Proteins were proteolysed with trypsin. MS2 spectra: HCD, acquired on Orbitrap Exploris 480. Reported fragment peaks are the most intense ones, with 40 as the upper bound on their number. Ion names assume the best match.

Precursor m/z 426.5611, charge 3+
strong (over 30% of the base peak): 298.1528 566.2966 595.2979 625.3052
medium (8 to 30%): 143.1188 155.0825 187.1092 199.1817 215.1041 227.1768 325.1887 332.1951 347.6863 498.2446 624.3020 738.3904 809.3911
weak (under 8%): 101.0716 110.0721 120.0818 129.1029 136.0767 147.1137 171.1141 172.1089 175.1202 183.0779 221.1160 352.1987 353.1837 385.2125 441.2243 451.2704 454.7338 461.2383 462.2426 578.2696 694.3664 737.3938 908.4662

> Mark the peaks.
a1 101.0716; Imm-H 110.0721; internal GI-CO 143.1188; internal PG 155.0825; internal GI 171.1141; a2 172.1089; y1 175.1202; b2-NH3 183.0779; internal VD-CO 187.1092; internal VD 215.1041; y3++ 221.1160; y5++ 298.1528; y6++ 347.6863; b4-H2O 352.1987; b4-NH3 353.1837; internal GIVD 385.2125; y3 441.2243; b5-H2O 451.2704; y8++ 454.7338; y4 498.2446; b6-H2O 566.2966; y5-NH3 578.2696; y5 595.2979; y6 694.3664; y7 809.3911; y8 908.4662

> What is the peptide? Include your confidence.
QAGIVDVPGHER
Match confidence: very high, 99%

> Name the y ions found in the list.
y1, y3, y4, y5, y6, y7 and y8.